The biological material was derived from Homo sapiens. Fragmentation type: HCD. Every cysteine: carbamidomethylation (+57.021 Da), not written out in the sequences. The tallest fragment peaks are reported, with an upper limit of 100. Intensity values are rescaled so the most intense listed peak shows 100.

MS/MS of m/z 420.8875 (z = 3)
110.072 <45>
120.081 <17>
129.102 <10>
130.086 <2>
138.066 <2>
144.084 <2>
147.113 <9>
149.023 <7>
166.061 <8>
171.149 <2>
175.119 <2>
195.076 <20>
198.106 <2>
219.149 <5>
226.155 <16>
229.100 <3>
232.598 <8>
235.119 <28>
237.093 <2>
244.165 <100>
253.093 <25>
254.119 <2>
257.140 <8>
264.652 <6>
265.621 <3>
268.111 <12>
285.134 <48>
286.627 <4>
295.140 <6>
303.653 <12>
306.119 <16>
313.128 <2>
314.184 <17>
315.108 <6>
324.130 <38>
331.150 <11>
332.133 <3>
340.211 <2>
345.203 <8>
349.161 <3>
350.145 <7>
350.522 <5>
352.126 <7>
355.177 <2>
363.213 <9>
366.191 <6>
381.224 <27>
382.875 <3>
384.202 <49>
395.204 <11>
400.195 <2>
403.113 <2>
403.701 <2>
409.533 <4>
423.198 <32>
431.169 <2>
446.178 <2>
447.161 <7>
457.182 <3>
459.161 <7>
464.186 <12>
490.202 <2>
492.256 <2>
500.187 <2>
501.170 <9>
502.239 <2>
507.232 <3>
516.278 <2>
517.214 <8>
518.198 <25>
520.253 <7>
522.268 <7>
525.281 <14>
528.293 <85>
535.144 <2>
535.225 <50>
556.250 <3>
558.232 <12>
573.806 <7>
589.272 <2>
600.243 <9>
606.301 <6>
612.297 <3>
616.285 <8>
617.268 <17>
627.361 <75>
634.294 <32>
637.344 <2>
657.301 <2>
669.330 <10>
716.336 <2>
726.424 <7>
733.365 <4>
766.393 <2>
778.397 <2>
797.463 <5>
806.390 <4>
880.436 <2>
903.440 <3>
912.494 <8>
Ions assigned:
- 147.113: y1 +K
- 244.165: y2 +P
- 381.224: y3 +H
- 528.293: y4 +F
- 264.652: y4(2+)
- 627.361: y5 +V
- 314.184: y5(2+)
- 726.424: y6 +V
- 797.463: y7 +A
- 912.494: y8 +D
- 525.281: y9(2+) +H
- 350.522: y9(3+)
- 573.806: y10(2+) +P
- 382.875: y10(3+)
- 349.161: b3 +NPH
- 464.186: b4 +D
- 232.598: b4(2+)
- 535.225: b5 +A
- 634.294: b6 +V
- 733.365: b7 +V
- 880.436: b8 +F
- 129.102: y1-18
- 130.086: y1-17
- 226.155: y2-18
- 363.213: y3-18
- 516.278: y9-18(2+)
- 195.076: b2-17
- 331.150: b3-18
- 332.133: b3-17
- 446.178: b4-18
- 447.161: b4-17
- 517.214: b5-18
- 518.198: b5-17
- 616.285: b6-18
- 617.268: b6-17
- 716.336: b7-17
- 507.232: a5
- 606.301: a6
- 235.119: int PH
- 253.093: int HD
- 257.140: int FH-28
- 285.134: int FH
- 324.130: int HDA
- 350.145: int PHD
- 384.202: int VFH
- 423.198: int HDAV
- 520.253: int PHDAV
- 110.072: H immonium
- 120.081: F immonium
Best match: NPHDAVVFHPK
Confidence: 0.99
Other possibilities: none in contention
PTMs: none; Elemental formula: C58H85N17O15; Monoisotopic mass: 1259.6411 Da; Mass error: -0.3 ppm; Intensity explained: 80%; Backbone bonds with an ion: 10 of 10; Species: Homo sapiens; Order taken from the database: none